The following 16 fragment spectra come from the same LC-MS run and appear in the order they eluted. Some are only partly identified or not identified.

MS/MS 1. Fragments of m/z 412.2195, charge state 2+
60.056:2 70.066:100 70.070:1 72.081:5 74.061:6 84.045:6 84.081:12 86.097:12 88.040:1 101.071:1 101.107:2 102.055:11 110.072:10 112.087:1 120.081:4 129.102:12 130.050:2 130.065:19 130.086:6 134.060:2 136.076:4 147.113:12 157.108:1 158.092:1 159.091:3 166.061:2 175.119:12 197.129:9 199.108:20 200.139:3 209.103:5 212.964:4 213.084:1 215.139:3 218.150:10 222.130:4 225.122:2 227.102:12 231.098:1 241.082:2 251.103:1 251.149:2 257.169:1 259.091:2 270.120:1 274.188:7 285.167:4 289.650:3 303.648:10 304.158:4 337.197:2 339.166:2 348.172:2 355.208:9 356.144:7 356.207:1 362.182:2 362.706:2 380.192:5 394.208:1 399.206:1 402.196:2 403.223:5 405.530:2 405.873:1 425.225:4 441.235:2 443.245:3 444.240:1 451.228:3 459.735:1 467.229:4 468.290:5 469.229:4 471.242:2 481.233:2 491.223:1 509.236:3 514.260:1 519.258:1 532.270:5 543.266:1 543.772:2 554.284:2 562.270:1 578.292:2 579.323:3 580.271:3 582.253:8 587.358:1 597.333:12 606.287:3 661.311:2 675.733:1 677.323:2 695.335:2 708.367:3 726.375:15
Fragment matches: imm(P) at 70.066 | imm(E-H2O) at 84.045 | imm(K-NH3) at 84.081 | imm(L/I) at 86.097 | imm(K) at 101.107 | imm(E) at 102.055 | imm(H) at 110.072 | y1-H2O at 129.102 | y1-NH3 at 130.086 | y1 at 147.113 | a2 at 199.108 | y2-H2O at 200.139 | internal HA at 209.103 | y2 at 218.150 | b2 at 227.102 | internal EE-CO at 231.098 | internal EE-H2O at 241.082 | internal IH at 251.149 | internal EE at 259.091 | b5++ at 303.648 | y3-H2O at 337.197 | b6++ at 339.166 | y3 at 355.208 | b3 at 356.144 | internal EIH-H2O at 362.182 | internal EIH at 380.192 | a4 at 441.235 | internal EIHA at 451.228 | y4 at 468.290 | b4 at 469.229 | internal EEIH at 509.236 | a5 at 578.292 | y5-H2O at 579.323 | y5 at 597.333 | b5 at 606.287 | b6 at 677.323 | y6-H2O at 708.367 | y6 at 726.375
Proposed sequence: PEEIHAK
Estimated confidence: firm, 99%
Mods: none
Elemental formula: C36H58N10O12
Mass error: +1.1 ppm
Protein: Methanethiol oxidase (SELENBP1, Q2KJ32)
Order taken from the database: none

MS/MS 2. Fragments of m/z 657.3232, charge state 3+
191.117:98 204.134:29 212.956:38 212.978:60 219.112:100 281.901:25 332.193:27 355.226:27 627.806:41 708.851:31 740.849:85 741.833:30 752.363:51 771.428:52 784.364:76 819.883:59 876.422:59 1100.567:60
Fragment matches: a2 at 191.117 | y2 at 204.134 | b2 at 219.112 | b3 at 332.193 | y11++ at 627.806 | y13-CH4SO++ at 708.851 | y13++ at 740.849 | y14-CH4SO++ at 752.363 | y14++ at 784.364 | y15++ at 819.883 | y16++ at 876.422
Proposed sequence: AFLASPEHM[Oxidation]NRPINGN[Deamidated]GK
Estimated confidence: tentative, 60%
Other candidates: AFLASPEHM[Oxidation]NRPIN[Deamidated]GNGK [speculative, 20%]
Same sequence; the site is what is uncertain.
Protein: Glutathione S-transferase P (GSTP1, P28801)

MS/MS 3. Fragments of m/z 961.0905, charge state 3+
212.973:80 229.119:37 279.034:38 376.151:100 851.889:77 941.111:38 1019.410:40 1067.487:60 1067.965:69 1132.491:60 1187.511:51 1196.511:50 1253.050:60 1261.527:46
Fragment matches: b2 at 229.119 | b3 at 376.151 | y14++ at 851.889 | y20-H2O++ at 1187.511 | y20++ at 1196.511 | y21++ at 1253.050
Proposed sequence: DLM[Oxidation]LEESDQTPTDKIENEEQDEQK selected as M+1
Estimated confidence: good, 90%
Mods: oxidation on M3
Elemental formula: C116H186N30O53S
Protein: DnaJ homolog subfamily C member 12 (DNAJC12, Q9N287)
Order taken from the database: D1-L2, E5-T10, P11-K24

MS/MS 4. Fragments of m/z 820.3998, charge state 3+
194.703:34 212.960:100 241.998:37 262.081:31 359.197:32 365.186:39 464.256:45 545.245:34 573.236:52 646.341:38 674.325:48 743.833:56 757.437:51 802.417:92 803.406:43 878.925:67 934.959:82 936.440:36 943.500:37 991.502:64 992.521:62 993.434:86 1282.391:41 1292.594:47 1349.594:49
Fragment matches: y3 at 365.186 | y4 at 464.256 | b6-NH3 at 573.236 | y13++ at 743.833 | y17++ at 934.959 | y18++ at 991.502 | y8 at 993.434 | y11 at 1292.594 | y12 at 1349.594
Proposed sequence: AGSNM[Oxidation]LLIGVHGPTTPC[Propionamide]EEVSMK selected as M+1
Estimated confidence: good, 90%
Mods: oxidation on M5 and propionamide on C17
Elemental formula: C103H172N28O35S3
Protein: Filamin B (FLNB, E1BKX7)
Order taken from the database: A1-M5, L7-V10, P13-T15, P16-E19, S21-K23

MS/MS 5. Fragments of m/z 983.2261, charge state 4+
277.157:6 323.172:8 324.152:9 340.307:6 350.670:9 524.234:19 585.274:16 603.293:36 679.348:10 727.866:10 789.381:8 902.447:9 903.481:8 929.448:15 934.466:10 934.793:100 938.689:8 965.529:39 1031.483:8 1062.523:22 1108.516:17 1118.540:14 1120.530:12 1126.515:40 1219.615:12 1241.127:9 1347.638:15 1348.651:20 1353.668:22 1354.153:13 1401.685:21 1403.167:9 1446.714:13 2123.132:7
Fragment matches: internal PPGA at 323.172 | b7++ at 350.670 | internal PPEAE at 524.234 | b6-H2O at 585.274 | b6 at 603.293 | y12++ at 727.866 | y25+++ at 902.447 | y16++ at 934.466 | y26+++ at 934.793 | y19++ at 1062.523 | b11-H2O at 1108.516 | b11 at 1126.515 | y26++ at 1401.685
Proposed sequence: HPEAPAPPEAEPPGALQDGAQGLQDDRPQVEEPESLR selected as M+2
Estimated confidence: tentative, 60%

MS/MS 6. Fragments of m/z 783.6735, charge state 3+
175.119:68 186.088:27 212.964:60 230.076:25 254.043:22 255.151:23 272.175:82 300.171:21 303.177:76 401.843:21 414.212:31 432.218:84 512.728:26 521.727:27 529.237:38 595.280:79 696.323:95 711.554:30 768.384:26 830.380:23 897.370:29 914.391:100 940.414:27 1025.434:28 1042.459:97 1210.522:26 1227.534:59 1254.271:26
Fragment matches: y1 at 175.119 | internal GQ at 186.088 | internal ND at 230.076 | a2 at 272.175 | b2 at 300.171 | y2 at 303.177 | b3 at 414.212 | y3 at 432.218 | y7-H2O++ at 512.728 | y7++ at 521.727 | b4 at 529.237 | y4 at 595.280 | y5 at 696.323 | y6-NH3 at 897.370 | y6 at 914.391 | y16++ at 1025.434 | y7 at 1042.459 | y9-NH3 at 1210.522 | y9 at 1227.534
Proposed sequence: WINDVEDSYGQQW[Dioxidation]TYEQR
Estimated confidence: good, 90%
Mods: dioxidation on W13
Elemental formula: C103H141N27O37
Mass error: +0.2 ppm
Protein: Sodium/potassium-transporting ATPase subunit alpha-1 (ATP1A1, Q08DA1)
Order taken from the database: W1-I2, V5-Y9, G10-Q11

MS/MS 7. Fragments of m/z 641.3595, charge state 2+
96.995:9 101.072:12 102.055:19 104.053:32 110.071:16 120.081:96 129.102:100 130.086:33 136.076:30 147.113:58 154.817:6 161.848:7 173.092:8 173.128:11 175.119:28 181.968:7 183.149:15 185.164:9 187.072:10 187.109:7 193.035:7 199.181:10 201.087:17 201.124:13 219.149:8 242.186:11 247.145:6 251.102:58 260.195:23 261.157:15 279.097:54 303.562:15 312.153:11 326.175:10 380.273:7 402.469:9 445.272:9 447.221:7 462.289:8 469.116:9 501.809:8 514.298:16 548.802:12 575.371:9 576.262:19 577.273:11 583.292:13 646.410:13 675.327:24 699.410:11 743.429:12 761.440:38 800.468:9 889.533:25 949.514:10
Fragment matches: y1-H2O at 129.102 | y1-NH3 at 130.086 | imm(Y) at 136.076 | y1 at 147.113 | y2-H2O at 242.186 | a2 at 251.102 | y2 at 260.195 | b2 at 279.097 | y8++ at 445.272 | y4 at 462.289 | y9++ at 501.809 | y5 at 575.371 | y6 at 646.410 | y7-H2O at 743.429 | y7 at 761.440 | y8 at 889.533
Proposed sequence: DYLKDALTTLK selected as M+1
Estimated confidence: firm, 99%
Mods: none
Elemental formula: C58H97N13O19
Protein: Leucine-rich PPR motif-containing protein, mitochondrial (LRPPRC, A0AAA9SR44)
Order taken from the database: D1-Y2

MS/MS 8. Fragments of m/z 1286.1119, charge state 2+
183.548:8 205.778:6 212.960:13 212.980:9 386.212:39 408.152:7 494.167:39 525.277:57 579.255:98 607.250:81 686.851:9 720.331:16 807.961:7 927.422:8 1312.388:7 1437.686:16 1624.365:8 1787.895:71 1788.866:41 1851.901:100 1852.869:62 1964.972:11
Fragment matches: b4 at 494.167 | a5 at 579.255 | b5 at 607.250 | b6 at 720.331 | y13 at 1437.686 | y17-CH4SO at 1787.895 | y17 at 1851.901 | y18 at 1964.972
Proposed sequence: ARDC[Trioxidation]LIPM[Oxidation]GITSENVAEQFGISR
Estimated confidence: speculative, 35%

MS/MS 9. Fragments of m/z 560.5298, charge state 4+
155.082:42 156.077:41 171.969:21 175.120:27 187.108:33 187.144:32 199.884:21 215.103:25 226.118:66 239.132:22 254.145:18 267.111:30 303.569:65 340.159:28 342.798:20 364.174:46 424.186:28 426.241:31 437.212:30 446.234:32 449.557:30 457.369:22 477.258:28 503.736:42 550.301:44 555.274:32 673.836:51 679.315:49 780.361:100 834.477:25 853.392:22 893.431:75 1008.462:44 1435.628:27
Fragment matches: internal PG at 155.082 | y1 at 156.077 | internal PGA at 226.118 | y4++ at 239.132 | y6++ at 340.159 | y3 at 364.174 | b4 at 437.212 | y13+++ at 449.557 | y4 at 477.258 | b5 at 550.301 | internal PGALSE at 555.274 | y13++ at 673.836 | y6 at 679.315 | b7 at 780.361 | b8 at 893.431 | y9 at 1008.462
Proposed sequence: AVEHLDDLPGALSELSDLHAH
Estimated confidence: good, 90%
Mods: none
Elemental formula: C97H151N27O34
Mass error: -0.7 ppm
Order taken from the database: A1-H4, P9-L12, S13-L15, S16-D17, H19-A20

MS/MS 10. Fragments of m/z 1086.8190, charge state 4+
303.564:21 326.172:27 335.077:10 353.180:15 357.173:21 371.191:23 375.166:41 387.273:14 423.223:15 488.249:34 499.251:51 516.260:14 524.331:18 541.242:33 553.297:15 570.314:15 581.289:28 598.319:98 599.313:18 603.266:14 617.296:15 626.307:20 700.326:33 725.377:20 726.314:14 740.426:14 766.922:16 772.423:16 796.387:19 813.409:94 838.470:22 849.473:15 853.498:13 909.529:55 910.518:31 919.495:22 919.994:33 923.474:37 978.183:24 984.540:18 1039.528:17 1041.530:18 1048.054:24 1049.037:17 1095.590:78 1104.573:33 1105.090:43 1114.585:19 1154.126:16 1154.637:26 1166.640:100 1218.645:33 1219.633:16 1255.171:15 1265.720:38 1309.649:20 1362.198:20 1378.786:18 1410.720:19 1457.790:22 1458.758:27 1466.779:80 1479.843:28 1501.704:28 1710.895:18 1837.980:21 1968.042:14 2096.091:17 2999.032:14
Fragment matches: internal PVE at 326.172 | b4-H2O at 353.180 | internal VEQ at 357.173 | b4 at 371.191 | y3 at 387.273 | internal PVEP at 423.223 | b5 at 499.251 | y4 at 524.331 | b6-NH3 at 581.289 | b6 at 598.319 | y13++ at 740.426 | y15-H2O++ at 838.470 | y8 at 909.529 | y17++ at 919.495 | y17++ isotope at 919.994 | b9 at 923.474 | y27+++ at 978.183 | y19-NH3++ at 1039.528 | y19++ at 1048.054 | y9 at 1095.590 | y20++ at 1104.573 | y21++ at 1154.126 | y21++ isotope at 1154.637 | y10 at 1166.640 | y22++ at 1218.645 | y11 at 1265.720 | y12 at 1378.786 | y27-H2O++ at 1457.790 | y27++ at 1466.779 | y13 at 1479.843 | y31++ at 1710.895 | y17 at 1837.980
Proposed sequence: AAVEQVPVEPYN[Deamidated]IPLSQAEVIQEGSDVTLVAWGTQVHVIR selected as M+1
Estimated confidence: speculative, 35%
Other candidates: AAVEQVPVEPYNIPLSQAEVIQEGSDVTLVAWGTQVHVIR selected as M+2 [speculative, 30%]; AAVEQVPVEPYNIPLSQ[Deamidated]AEVIQEGSDVTLVAWGTQVHVIR selected as M+1 [speculative, 20%]
The extra dalton could be deamidation or an isotope peak.
Protein: 2-oxoisovalerate dehydrogenase subunit beta, mitochondrial (BCKDHB, P21839)

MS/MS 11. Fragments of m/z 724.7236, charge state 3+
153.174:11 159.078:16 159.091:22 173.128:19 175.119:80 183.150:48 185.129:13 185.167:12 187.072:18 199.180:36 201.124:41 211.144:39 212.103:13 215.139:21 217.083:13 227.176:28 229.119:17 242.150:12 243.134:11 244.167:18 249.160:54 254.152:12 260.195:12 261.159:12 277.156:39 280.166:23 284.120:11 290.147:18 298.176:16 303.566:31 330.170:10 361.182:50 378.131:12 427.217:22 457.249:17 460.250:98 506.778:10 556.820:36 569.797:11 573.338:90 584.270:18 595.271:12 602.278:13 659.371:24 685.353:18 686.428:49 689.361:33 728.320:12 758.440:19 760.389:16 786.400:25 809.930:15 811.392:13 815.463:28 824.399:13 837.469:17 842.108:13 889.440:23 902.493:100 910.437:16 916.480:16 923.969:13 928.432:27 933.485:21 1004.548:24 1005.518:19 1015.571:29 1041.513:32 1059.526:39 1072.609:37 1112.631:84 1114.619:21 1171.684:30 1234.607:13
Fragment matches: a2 at 159.078 | internal SL-CO at 173.128 | y1 at 175.119 | internal LP-CO at 183.150 | b2 at 187.072 | internal LL-CO at 199.180 | internal SL at 201.124 | internal LP at 211.144 | internal TL at 215.139 | internal SE at 217.083 | internal LL at 227.176 | internal EL at 243.134 | internal SLP-H2O at 280.166 | y2 at 290.147 | internal SLP at 298.176 | y3 at 361.182 | internal PLSE at 427.217 | y4 at 460.250 | y10++ at 556.820 | y5 at 573.338 | b7-H2O at 584.270 | b7 at 602.278 | b9-H2O at 728.320 | y7 at 815.463 | y8 at 902.493 | b11-H2O at 928.432 | y9 at 1015.571 | b12-H2O at 1041.513 | b12 at 1059.526 | y10 at 1112.631
Proposed sequence: GEGSGTLGSLSLPLSELLVADR selected as M+1
Estimated confidence: firm, 99%
Mods: none
Elemental formula: C93H159N25O34
Protein: Extended synaptotagmin-1 (ESYT1, A0AAF6DMB5)
Order taken from the database: G1-E2, G3-L7, G8-L12, E16-L17

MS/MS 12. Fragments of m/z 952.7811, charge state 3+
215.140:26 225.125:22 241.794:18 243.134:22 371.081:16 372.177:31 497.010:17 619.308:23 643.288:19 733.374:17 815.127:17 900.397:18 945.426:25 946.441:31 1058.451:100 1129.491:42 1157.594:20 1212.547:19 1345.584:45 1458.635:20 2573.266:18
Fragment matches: a2 at 215.140 | b2-H2O at 225.125 | b2 at 243.134 | b3 at 372.177 | y5 at 643.288 | y7 at 900.397 | y9 at 1058.451 | y10 at 1129.491 | y11-H2O at 1212.547 | y12 at 1345.584 | y13 at 1458.635
Proposed sequence: EIEVDSSPSVLEILDTAGTEQFASM[Dioxidation]R
Estimated confidence: speculative, 35%

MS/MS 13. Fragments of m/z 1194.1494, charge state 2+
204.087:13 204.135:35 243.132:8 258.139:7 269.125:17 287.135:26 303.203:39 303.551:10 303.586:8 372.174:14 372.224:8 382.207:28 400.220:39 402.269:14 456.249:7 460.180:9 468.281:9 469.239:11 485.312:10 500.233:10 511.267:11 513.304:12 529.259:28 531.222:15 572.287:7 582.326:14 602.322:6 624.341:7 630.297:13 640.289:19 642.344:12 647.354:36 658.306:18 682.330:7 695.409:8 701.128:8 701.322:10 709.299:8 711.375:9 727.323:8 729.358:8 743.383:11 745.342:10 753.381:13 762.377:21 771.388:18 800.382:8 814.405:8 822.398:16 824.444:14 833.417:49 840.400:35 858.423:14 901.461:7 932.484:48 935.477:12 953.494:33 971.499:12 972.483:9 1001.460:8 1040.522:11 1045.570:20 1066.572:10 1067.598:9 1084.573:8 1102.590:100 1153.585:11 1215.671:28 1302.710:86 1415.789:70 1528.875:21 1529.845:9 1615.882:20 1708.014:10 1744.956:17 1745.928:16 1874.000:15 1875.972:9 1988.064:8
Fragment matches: y2 at 204.135 | internal LE at 243.132 | internal SAGA at 287.135 | y3 at 303.203 | internal LEE at 372.174 | a5 at 372.224 | b5-H2O at 382.207 | b5 at 400.220 | y4 at 402.269 | a6 at 485.312 | b6 at 513.304 | b7-H2O at 624.341 | b7 at 642.344 | y6 at 647.354 | y7-NH3 at 745.342 | b8-H2O at 753.381 | y7 at 762.377 | b8 at 771.388 | y8 at 833.417 | b9-H2O at 840.400 | b9 at 858.423 | y9 at 932.484 | b10-H2O at 953.494 | b10 at 971.499 | y10 at 1045.570 | b11-H2O at 1066.572 | b11 at 1084.573 | y11 at 1102.590 | y12 at 1215.671 | y13 at 1302.710 | y14 at 1415.789 | y15 at 1528.875 | y16 at 1615.882 | y17 at 1744.956 | y18 at 1874.000
Proposed sequence: ISAGALEESILSLGIVADC[Propionamide]AVVGK selected as M+1
Estimated confidence: firm, 99%
Mods: propionamide on C19
Elemental formula: C104H180N26O35S
Protein: Acyl-CoA synthetase short-chain family member 3, mitochondrial (ACSS3, A7MB45)
Order taken from the database: I1-A5, C19-A20, G23-K24

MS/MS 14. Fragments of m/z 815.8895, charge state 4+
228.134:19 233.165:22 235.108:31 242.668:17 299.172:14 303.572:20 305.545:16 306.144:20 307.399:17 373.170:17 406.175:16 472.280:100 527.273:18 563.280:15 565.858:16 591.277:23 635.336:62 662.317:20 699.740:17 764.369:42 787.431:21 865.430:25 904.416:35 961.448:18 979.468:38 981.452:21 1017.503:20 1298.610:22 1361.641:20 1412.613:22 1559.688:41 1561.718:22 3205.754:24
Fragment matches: internal VQ at 228.134 | b2 at 235.108 | internal IAN at 299.172 | b3 at 306.144 | internal SDAV at 373.170 | y4 at 472.280 | a6 at 563.280 | b6 at 591.277 | y5 at 635.336 | b7 at 662.317 | y6 at 764.369 | y7 at 865.430 | b9 at 904.416 | y8-H2O at 961.448 | y8 at 979.468 | b10 at 1017.503 | y11 at 1298.610 | b14 at 1361.641 | y13 at 1412.613 | y14 at 1559.688
Proposed sequence: AYAGDIANQLASDAVQIFGGN[Deamidated]GFNTEYPVEK
Estimated confidence: good, 95%
Mods: deamidation on N21
Elemental formula: C145H214N36O50
Mass error: -0.6 ppm
Protein: Medium-chain specific acyl-CoA dehydrogenase, mitochondrial (ACADM, Q3SZB4)
Order taken from the database: A1-Y2, G4-I6, N8-Q9, A11-A14, V15-I17, N21-F23, P28-K31

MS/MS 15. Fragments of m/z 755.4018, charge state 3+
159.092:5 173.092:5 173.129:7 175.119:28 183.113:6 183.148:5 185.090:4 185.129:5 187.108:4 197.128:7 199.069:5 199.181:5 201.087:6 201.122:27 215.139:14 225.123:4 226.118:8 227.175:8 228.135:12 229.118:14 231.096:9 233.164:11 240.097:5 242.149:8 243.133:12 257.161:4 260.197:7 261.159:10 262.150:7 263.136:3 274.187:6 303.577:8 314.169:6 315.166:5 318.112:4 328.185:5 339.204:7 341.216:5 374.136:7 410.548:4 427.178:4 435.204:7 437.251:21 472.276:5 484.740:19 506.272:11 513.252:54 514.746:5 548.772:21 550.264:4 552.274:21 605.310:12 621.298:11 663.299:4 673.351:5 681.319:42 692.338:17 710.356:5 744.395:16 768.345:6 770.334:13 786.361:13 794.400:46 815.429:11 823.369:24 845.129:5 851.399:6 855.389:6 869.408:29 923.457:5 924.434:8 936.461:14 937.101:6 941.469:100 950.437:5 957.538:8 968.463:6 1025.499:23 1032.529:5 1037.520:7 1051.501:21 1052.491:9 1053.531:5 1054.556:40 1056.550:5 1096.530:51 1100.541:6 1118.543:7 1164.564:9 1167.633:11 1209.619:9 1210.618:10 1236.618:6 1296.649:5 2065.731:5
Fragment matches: y1 at 175.119 | a2 at 183.148 | internal AL at 185.129 | internal LL-CO at 199.181 | internal LE-CO at 215.139 | internal LE-H2O at 225.123 | internal LL at 227.175 | internal VGA at 228.135 | internal LF-CO at 233.164 | internal GAL at 242.149 | internal LE at 243.133 | y2-NH3 at 257.161 | internal LF at 261.159 | y2 at 274.187 | internal DVV at 314.169 | internal VGAL at 341.216 | internal PEM[Oxidation] at 374.136 | y3 at 437.251 | y4 at 552.274 | y5-H2O at 663.299 | y5 at 681.319 | b7 at 770.334 | y6 at 794.400 | b8-H2O at 851.399 | b8 at 869.408 | y7-H2O at 923.457 | y7-NH3 at 924.434 | y7 at 941.469 | b9 at 968.463 | b10 at 1025.499 | b11-CH4SO at 1032.529 | y8-NH3 at 1037.520 | y8 at 1054.556 | b11 at 1096.530 | y9 at 1167.633 | b12 at 1209.619 | b12 isotope at 1210.618
Proposed sequence: IPEM[Oxidation]PADVVGALLFLEDYVR selected as M+1
Estimated confidence: fair, 80%

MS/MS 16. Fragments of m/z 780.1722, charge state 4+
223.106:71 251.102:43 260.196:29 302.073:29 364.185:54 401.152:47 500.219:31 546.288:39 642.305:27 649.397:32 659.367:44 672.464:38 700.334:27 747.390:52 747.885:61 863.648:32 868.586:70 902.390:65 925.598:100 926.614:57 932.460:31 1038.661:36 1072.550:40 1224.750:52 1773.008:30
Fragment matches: a2 at 223.106 | b2 at 251.102 | y2 at 260.196 | b3 at 364.185 | internal PMGDV at 500.219 | b5-H2O at 546.288 | b6-H2O at 659.367 | y6 at 672.464 | y8 at 868.586 | y9 at 925.598 | y12 at 1224.750
Proposed sequence: SYLLSLPMGDVPIDGM[Oxidation]SVADLGPVVLSLLK selected as M+2
Estimated confidence: speculative, 30%
Other candidates: SYLLSLPM[Oxidation]GDVPIDGMSVADLGPVVLSLLK selected as M+2 [speculative, 25%]
Same sequence; the site is what is uncertain.

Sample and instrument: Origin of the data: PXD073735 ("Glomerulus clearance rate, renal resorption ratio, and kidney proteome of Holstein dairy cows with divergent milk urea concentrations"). The sample derives from Bos taurus. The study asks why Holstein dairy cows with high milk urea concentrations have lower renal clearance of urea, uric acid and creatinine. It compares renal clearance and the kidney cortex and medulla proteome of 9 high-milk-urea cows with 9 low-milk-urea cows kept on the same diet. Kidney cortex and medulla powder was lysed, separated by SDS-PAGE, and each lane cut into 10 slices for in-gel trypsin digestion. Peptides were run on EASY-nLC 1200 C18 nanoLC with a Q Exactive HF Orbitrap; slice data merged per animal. Experimental condition: strain: German Holstein; material: kidney cortex and medulla; medium: total mixed ration, 15% crude protein. The peptides come from proteins digested with trypsin. Recorded on Q Exactive HF.